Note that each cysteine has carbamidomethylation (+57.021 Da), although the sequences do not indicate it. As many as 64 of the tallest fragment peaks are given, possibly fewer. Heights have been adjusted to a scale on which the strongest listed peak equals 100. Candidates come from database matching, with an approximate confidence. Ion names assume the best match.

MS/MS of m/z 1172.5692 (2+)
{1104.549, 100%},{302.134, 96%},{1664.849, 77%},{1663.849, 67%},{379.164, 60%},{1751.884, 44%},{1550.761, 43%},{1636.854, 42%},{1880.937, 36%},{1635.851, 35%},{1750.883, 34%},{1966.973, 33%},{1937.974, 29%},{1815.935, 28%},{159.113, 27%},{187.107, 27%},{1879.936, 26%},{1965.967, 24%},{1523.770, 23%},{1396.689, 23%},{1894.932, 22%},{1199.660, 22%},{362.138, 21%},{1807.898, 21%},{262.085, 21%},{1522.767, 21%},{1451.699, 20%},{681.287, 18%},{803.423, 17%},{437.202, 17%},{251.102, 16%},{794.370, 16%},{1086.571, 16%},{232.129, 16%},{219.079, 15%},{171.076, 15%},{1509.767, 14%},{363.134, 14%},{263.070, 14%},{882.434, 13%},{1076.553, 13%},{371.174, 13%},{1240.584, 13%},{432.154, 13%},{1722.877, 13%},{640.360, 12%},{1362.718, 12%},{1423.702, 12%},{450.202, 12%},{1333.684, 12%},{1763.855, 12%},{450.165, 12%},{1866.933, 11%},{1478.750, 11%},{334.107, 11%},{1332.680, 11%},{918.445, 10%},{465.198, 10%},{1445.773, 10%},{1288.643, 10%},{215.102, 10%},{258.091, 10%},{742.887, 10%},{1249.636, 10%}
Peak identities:
  232.129 y_2 +NV
  379.164 y_3 +M[Oxidation]
  450.202 y_4 +A
  681.287 y_7 +SGS
  794.370 y_8 +L
  1240.584 y_12
  1396.689 y_13 +R
  1509.767 y_14 +L
  1879.936 y_17 +PCL
  187.107 b_2 +SV
  302.134 b_3 +D
  465.198 b_4 +Y
  1104.549 b_9
  1288.643 b_11 +PS
  1451.699 b_12 +Y
  1550.761 b_13 +V
  1663.849 b_14 +L
  1750.883 b_15 +S
  1807.898 b_16 +G
  1894.932 b_17 +S
  1965.967 b_18 +A
  215.102 y_2-NH3
  362.138 y_3-NH3
  1332.680 y_13-CH4SO
  1445.773 y_14-CH4SO
  803.423 y_15-NH3(2+)
  1815.935 y_17-CH4SO
  159.113 a_2
  437.202 a_4
  1076.553 a_9
  1423.702 a_12
  1522.767 a_13
  1635.851 a_14
  1722.877 a_15
  1866.933 a_17
  1937.974 a_18
  219.079 int AM[Oxidation]
  251.102 int SY
  258.091 int PC
  262.085 int M[Oxidation]N
  363.134 int GSAM[Oxidation]
  371.174 int PCL
  640.360 int PCLLR
  1333.684 y_13-CH4SO+i
  1523.770 a_13+i
  1636.854 a_14+i
  1664.849 b_14+i
  1751.884 b_15+i
  1880.937 y_17+i
  1966.973 b_18+i
Possible identities:
* SVDYPCLLRPSYVLSGSAM[Oxidation]NV (very strong, 99%)
Modified residues: oxidation on M19; Elemental formula: C102H162N26O33S2; Theoretical neutral mass: 2343.1239 Da; Mass error: -0.0 ppm; Explained intensity: 88%; Backbone bonds with an ion: 15 of 20; From protein: Carbamoyl-phosphate synthase [ammonia], mitochondrial (CPS1, P31327); Protein positions: 1121-1141; Observed mass: 2343.124 Da; Residues the ladder does not order: S1-V2, P5-L7, P10-S11, N20-V21

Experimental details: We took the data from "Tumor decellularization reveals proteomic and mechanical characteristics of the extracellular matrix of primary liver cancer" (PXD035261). Species: Homo sapiens. Proteins were proteolysed with trypsin. The peptide ions were fragmented by HCD; the mass spectrometer was Orbitrap Fusion Lumos.